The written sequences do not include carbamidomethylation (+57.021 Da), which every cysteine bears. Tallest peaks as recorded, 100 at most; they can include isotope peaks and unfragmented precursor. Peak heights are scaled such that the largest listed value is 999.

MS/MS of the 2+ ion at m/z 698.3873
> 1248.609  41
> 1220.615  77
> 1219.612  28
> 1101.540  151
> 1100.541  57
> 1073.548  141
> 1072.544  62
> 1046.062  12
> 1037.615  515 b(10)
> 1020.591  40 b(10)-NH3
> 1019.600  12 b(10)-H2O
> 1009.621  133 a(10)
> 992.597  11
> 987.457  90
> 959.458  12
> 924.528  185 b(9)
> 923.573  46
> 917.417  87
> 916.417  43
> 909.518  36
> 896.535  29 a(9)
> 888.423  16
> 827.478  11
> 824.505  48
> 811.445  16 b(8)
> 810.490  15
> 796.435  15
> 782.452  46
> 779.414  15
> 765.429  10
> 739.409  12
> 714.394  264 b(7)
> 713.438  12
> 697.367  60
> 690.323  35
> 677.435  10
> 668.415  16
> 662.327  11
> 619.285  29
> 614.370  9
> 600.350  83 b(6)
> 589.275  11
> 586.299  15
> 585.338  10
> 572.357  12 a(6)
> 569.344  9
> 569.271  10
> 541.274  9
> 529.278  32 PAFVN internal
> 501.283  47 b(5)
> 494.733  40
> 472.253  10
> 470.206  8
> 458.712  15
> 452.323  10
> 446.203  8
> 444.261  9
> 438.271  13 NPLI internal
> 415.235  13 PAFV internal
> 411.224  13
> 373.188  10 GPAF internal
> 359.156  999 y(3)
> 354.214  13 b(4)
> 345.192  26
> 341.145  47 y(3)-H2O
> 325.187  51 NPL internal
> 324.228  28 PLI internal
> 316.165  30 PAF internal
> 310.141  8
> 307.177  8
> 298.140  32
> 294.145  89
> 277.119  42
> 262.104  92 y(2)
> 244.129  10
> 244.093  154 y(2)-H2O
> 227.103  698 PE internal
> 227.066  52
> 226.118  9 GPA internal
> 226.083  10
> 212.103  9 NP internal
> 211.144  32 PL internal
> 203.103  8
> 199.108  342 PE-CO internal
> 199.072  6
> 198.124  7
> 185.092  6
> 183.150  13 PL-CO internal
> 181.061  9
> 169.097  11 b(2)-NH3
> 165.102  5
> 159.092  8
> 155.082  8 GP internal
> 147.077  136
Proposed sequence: KGPAFVNPLIPEN 99%
Modified residues: none
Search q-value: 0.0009
Observed mass: 1394.760 Da
Order taken from the database: K1-A4, E12-N13

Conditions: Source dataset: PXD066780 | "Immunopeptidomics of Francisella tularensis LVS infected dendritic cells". The peptides went into the measurement without being digested by a protease. Run on Q Exactive.